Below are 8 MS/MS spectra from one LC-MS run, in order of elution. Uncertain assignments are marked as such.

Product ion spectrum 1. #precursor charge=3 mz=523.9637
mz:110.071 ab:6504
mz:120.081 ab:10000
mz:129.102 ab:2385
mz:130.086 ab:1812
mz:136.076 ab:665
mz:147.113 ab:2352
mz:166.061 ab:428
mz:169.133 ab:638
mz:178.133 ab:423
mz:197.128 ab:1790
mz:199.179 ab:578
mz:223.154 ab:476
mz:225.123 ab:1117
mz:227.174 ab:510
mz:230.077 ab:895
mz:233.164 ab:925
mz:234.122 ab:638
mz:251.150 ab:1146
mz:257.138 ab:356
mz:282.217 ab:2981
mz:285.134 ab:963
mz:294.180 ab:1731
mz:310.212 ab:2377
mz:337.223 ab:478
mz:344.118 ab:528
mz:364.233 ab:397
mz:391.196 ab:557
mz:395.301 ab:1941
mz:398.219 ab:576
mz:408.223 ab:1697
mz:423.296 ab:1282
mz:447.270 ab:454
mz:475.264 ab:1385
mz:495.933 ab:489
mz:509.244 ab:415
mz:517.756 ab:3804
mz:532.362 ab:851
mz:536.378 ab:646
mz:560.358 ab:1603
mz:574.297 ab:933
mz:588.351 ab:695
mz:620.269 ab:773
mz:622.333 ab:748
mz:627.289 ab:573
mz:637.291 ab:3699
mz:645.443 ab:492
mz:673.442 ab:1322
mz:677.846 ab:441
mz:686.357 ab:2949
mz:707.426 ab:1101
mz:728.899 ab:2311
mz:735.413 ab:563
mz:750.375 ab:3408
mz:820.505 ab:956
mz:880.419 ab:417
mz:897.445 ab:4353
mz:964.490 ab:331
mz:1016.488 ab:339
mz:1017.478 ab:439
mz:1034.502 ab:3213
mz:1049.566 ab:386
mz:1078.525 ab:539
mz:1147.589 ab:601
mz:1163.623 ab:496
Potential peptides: {"LLT[Dehydrated]IIHFINDNFK": "85%"}
Formula: C76H116N18O18; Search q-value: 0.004; Species: Mus musculus
Assigned peaks: imm H (110.071) | imm F (120.081) | y1-H2O (129.102) | y1-NH3 (130.086) | y1 (147.113) | int LT[Dehydrated]-CO (169.133) | int LT[Dehydrated] (197.128) | a2 (199.179) | int IH-CO (223.154) | b2 (227.174) | int ND (230.077) | int IH (251.150) | int HF-CO (257.138) | a3 (282.217) | int HF (285.134) | y2 (294.180) | b3 (310.212) | b6++ (337.223) | int NDN (344.118) | int IIH (364.233) | y3-NH3 (391.196) | a4 (395.301) | int IHF (398.219) | y3 (408.223) | b4 (423.296) | int T[Dehydrated]IIH (447.270) | y8-NH3++ (509.244) | y8++ (517.756) | b5 (536.378) | y9++ (574.297) | y5-NH3 (620.269) | y5 (637.291) | a6 (645.443) | b6 (673.442) | y12++ (728.899) | y6 (750.375) | b7 (820.505) | y7-NH3 (880.419) | y7 (897.445) | y8-H2O (1016.488) | y8-NH3 (1017.478) | y8 (1034.502) | y9 (1147.589)

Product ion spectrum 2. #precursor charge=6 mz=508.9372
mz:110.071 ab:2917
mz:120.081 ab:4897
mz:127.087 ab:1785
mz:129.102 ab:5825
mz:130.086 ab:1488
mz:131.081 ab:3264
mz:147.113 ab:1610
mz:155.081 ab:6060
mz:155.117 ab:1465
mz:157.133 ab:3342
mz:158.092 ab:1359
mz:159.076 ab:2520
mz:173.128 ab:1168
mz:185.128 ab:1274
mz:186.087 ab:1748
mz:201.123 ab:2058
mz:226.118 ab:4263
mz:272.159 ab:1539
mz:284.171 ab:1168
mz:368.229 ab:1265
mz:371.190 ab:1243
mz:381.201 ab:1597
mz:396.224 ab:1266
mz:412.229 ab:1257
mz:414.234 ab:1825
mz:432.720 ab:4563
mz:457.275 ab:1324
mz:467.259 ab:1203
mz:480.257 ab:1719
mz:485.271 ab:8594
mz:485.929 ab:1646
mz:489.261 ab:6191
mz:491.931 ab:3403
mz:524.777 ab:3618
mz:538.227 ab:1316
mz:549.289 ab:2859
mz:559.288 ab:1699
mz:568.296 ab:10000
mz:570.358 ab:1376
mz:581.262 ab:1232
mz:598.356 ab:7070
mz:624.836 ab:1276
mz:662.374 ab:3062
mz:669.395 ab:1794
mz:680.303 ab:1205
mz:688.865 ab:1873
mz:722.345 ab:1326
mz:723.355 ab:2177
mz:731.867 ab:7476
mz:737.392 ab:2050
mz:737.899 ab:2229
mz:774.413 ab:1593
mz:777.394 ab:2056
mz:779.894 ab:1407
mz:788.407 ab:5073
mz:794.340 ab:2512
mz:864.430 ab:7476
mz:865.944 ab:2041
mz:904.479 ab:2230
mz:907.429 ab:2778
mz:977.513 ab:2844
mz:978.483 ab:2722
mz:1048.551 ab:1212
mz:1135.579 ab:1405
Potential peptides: {"KVADALANAAGHLDDLPGALSALSDLH[Carbamidomethyl]AHK": "45%", "KVADALANAAGHLDDLPGALSALSDLHAH[Carbamidomethyl]K": "20%"}
Assigned peaks (first sequence): imm H (110.071) | int PG-CO (127.087) | y1-H2O (129.102) | y1-NH3 (130.086) | int SA-CO (131.081) | y1 (147.113) | int PG (155.081) | int AL-CO (157.133) | int AN-CO (158.092) | int SA (159.076) | int LS-CO (173.128) | int AL (185.128) | int AN (186.087) | int LS (201.123) | int PGA (226.118) | int ALS (272.159) | y2 (284.171) | int ADAL (371.190) | b4-H2O (396.224) | b4 (414.234) | y7++ (432.720) | a5 (457.275) | b5-H2O (467.259) | y8-H2O++ (480.257) | b5 (485.271) | y8++ (489.261) | y14+++ (491.931) | y9++ (524.777) | y4 (549.289) | y10-H2O++ (559.288) | y10++ (568.296) | a6 (570.358) | b6 (598.356) | y11++ (624.836) | y5 (662.374) | b7 (669.395) | y13++ (688.865) | b15-NH3++ (723.355) | b15++ (731.867) | y14++ (737.392) | y14++ iso1 (737.899) | y6 (777.394) | b16-NH3++ (779.894) | b16++ (788.407) | y7 (864.430) | y8 (977.513) | y9 (1048.551) | y10 (1135.579)

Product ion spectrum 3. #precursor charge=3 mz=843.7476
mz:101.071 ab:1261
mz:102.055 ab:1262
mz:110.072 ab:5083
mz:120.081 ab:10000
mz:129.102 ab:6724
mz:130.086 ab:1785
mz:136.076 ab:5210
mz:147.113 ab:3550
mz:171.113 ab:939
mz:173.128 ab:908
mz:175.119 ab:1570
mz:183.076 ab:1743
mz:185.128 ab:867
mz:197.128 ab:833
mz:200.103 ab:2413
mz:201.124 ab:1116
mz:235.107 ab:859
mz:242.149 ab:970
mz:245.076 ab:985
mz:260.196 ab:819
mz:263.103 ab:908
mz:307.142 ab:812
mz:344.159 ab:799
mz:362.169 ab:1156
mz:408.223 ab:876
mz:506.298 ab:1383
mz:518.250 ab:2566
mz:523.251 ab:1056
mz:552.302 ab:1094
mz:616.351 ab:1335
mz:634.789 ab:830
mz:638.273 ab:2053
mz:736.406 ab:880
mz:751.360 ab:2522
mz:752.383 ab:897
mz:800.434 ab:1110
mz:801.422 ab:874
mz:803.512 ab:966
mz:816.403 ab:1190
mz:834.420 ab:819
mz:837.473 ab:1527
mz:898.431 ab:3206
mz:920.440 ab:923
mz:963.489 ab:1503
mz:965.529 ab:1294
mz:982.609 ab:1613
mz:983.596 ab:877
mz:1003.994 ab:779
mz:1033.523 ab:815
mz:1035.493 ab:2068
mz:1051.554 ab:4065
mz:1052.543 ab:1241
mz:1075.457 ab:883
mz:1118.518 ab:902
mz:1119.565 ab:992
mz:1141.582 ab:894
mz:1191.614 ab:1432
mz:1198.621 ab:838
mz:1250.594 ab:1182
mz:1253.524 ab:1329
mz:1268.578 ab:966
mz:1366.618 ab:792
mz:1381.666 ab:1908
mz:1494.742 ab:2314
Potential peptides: {"FDYDDERLLTIIHFIN[Deamidated]DNFK": "99%"}
Formula: C117H169N27O36; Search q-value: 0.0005; Species: Mus musculus
Assigned peaks: imm E (102.055) | imm H (110.072) | imm F (120.081) | y1-H2O (129.102) | y1-NH3 (130.086) | imm Y (136.076) | y1 (147.113) | a2 (235.107) | int DE (245.076) | b2 (263.103) | y3 (408.223) | y8++ (518.250) | y4 (523.251) | b10++ (634.789) | y5 (638.273) | y6 (751.360) | b13++ (816.403) | y7 (898.431) | b16++ (1003.994) | y8 (1035.493) | y17++ (1052.543) | b18++ (1118.518) | b10 (1268.578) | b11 (1381.666) | b12 (1494.742)

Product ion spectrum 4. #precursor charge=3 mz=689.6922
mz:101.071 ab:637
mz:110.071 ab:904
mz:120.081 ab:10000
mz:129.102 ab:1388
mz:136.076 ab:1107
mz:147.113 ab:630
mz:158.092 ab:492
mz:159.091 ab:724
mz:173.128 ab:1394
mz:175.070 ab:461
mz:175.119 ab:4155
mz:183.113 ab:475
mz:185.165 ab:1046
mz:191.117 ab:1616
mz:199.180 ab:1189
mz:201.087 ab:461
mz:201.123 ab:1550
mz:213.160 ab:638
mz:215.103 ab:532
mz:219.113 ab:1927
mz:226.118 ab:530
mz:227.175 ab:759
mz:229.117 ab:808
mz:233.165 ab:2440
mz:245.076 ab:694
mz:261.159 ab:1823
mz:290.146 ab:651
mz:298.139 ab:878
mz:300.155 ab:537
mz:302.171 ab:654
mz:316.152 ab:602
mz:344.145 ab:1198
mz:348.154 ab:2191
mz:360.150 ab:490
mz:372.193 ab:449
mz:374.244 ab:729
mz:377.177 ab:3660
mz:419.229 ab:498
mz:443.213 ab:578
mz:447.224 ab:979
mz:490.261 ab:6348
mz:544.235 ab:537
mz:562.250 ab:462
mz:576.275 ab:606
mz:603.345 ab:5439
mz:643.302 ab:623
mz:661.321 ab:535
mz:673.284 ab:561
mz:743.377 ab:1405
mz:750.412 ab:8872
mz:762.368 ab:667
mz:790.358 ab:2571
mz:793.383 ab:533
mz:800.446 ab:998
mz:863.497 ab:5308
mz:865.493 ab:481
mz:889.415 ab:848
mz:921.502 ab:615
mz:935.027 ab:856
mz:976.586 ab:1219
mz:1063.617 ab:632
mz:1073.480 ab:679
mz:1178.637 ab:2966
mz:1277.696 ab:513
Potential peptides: {"FAEVEDVVN[Deamidated]SILFLLSDR": "99%"}
Formula: C94H147N21O31; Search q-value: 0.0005; Species: Mus musculus
Assigned peaks: imm F (120.081) | y1-NH3 (158.092) | int SI-CO (173.128) | y1 (175.119) | int SI-H2O (183.113) | a2 (191.117) | int IL-CO (199.180) | int AE (201.087) | int SI (201.123) | int DV (215.103) | b2 (219.113) | int IL (227.175) | int EV (229.117) | int LF-CO (233.165) | int ED (245.076) | int LF (261.159) | y2 (290.146) | int N[Deamidated]SI-H2O (298.139) | int AEV (300.155) | y5++ (302.171) | int N[Deamidated]SI (316.152) | int VED (344.145) | b3 (348.154) | y3-NH3 (360.150) | int ILF (374.244) | y3 (377.177) | a4 (419.229) | int VEDV (443.213) | b4 (447.224) | y4 (490.261) | b5 (576.275) | y5 (603.345) | b6-H2O (673.284) | y6 (750.412) | a7 (762.368) | b7 (790.358) | y7 (863.497) | b8 (889.415) | y8 (976.586) | y9 (1063.617) | b10-H2O (1073.480) | y10 (1178.637) | y11 (1277.696)

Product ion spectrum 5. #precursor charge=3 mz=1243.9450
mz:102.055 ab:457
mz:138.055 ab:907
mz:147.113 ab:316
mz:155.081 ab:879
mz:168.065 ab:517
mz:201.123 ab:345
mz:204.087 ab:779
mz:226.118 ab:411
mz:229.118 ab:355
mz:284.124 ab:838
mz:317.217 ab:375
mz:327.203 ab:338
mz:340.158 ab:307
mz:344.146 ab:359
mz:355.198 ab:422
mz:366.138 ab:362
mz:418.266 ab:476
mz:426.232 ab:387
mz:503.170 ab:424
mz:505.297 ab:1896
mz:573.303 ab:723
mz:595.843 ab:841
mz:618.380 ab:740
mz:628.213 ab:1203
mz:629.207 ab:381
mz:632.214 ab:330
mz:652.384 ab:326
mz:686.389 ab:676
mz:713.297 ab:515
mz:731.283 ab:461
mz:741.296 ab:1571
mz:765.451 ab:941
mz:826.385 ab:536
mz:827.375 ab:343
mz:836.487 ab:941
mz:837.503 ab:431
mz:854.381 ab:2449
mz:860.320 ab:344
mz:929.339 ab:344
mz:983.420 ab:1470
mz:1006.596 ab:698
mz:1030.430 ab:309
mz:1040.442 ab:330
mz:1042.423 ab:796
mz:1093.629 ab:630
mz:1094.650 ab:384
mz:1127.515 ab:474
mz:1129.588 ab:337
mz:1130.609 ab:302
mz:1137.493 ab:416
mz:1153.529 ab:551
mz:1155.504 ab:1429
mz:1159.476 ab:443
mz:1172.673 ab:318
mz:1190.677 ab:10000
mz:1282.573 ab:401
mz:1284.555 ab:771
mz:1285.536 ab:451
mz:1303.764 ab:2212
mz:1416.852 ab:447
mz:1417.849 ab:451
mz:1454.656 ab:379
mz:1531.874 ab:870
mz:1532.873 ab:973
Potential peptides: {"ATEPQNC[Trioxidation]HLIEGLENGSEDIDILPSGLAFISTGLK": "80%"}
Assigned peaks: imm E (102.055) | y1 (147.113) | b2-H2O (155.081) | y4-NH3++ (201.123) | int PQ (226.118) | int DI (229.118) | b3-H2O (284.124) | y3 (317.217) | int DID (344.146) | int LPSG (355.198) | y4 (418.266) | int PSGLA (426.232) | y5 (505.297) | int PSGLAF (573.303) | y12++ (595.843) | y6 (618.380) | int PQNC[Trioxidation]H (628.213) | y13++ (652.384) | int PQNC[Trioxidation]HL (741.296) | y7 (765.451) | y8 (836.487) | b8 (929.339) | y10 (1006.596) | b9 (1042.423) | y11 (1093.629) | a10 (1127.515) | y22-H2O++ (1129.588) | b10-H2O (1137.493) | b10 (1155.504) | y12-H2O (1172.673) | y12 (1190.677) | b11 (1284.555) | y13 (1303.764) | y14 (1416.852) | y14 iso1 (1417.849) | b13 (1454.656) | y15 (1531.874) | y15 iso1 (1532.873)

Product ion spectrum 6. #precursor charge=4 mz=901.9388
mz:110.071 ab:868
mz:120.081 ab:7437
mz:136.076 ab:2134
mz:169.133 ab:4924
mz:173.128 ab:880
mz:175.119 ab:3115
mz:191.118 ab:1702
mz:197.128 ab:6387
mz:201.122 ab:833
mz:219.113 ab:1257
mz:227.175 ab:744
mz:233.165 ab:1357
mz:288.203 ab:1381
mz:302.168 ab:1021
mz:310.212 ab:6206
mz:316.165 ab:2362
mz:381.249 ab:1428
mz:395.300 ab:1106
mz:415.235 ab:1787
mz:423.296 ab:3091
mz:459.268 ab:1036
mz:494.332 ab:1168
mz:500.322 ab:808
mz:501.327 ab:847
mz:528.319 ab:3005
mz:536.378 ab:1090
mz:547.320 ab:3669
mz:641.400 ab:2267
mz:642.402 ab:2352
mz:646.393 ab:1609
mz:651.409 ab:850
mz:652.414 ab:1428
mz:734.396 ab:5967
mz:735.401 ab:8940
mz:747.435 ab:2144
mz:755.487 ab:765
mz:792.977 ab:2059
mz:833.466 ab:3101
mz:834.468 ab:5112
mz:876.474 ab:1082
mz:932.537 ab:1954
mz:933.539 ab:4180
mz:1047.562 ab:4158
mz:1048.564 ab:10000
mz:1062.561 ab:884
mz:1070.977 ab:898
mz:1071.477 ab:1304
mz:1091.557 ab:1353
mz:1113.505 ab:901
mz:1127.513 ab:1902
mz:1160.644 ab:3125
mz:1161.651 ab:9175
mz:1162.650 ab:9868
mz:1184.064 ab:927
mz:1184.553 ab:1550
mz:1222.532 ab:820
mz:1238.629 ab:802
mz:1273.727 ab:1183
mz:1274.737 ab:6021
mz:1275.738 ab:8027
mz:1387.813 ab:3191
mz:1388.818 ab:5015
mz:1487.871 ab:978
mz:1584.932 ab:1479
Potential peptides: {"[Formyl]-QDPLSHFNMDTLLM[Oxidation]TTHNLLFGGTETVGTTLR": "30%"}
Assigned peaks: imm H (110.071) | imm F (120.081) | y1 (175.119) | y2 (288.203) | y5 (547.320) | y6 (646.393) | y7 (747.435) | y8 (876.474) | b18++ (1070.977) | b18++ iso1 (1071.477) | y11 (1091.557) | b19++ (1127.513) | b20++ (1184.064) | y12 (1238.629)

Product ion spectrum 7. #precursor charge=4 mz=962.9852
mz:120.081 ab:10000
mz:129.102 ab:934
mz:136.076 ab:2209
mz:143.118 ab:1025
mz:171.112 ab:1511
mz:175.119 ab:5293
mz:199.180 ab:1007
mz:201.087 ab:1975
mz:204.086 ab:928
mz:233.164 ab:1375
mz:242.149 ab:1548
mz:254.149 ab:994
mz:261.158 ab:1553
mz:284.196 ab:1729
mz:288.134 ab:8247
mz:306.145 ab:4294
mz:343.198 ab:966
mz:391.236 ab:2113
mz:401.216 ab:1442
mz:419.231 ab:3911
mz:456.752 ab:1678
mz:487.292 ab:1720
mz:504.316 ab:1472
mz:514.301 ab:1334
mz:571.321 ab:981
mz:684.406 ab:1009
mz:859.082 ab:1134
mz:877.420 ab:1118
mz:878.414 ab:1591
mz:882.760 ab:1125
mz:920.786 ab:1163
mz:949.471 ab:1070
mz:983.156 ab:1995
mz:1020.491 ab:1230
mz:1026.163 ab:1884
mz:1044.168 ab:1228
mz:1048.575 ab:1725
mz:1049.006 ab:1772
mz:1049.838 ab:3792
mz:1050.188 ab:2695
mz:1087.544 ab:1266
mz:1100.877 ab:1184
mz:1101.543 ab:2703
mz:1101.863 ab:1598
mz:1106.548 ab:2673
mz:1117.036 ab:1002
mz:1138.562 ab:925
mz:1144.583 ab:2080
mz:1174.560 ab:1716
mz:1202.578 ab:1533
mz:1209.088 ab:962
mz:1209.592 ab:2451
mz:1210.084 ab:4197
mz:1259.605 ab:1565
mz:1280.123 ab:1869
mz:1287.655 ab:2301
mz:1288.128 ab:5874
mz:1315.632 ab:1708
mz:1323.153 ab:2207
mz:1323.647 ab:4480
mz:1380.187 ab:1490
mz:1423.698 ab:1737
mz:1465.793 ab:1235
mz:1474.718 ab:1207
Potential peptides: unassigned

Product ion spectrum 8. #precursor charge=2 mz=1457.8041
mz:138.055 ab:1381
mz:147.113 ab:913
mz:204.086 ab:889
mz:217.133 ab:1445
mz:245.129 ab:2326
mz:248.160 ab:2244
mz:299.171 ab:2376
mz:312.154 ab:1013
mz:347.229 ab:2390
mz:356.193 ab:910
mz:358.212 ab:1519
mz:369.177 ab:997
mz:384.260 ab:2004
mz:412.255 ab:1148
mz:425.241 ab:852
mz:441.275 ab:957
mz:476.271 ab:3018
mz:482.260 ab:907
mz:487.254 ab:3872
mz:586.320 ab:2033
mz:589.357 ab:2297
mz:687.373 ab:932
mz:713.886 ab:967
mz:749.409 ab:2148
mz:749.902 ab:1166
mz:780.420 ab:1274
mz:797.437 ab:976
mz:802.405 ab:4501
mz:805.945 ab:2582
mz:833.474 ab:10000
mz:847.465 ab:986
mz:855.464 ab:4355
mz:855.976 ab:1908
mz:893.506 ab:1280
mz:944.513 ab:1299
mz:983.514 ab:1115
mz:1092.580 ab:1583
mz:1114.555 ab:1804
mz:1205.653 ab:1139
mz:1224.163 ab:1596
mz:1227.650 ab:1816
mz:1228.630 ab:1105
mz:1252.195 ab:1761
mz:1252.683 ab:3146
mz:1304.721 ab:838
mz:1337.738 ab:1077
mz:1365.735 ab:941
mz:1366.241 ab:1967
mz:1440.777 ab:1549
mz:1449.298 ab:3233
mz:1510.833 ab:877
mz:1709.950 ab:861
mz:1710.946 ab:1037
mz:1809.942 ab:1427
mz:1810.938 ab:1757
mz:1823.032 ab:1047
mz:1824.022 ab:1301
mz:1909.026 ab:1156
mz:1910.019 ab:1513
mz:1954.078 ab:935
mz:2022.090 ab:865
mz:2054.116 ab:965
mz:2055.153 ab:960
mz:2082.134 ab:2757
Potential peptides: not identified

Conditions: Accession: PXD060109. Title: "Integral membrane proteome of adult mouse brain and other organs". Biological source: Mus musculus. Sample conditions: genotype: wild type; material: lung; extract: integral membrane fraction (carbonate-extracted); time: adult. Proteolysis was carried out with trypsin.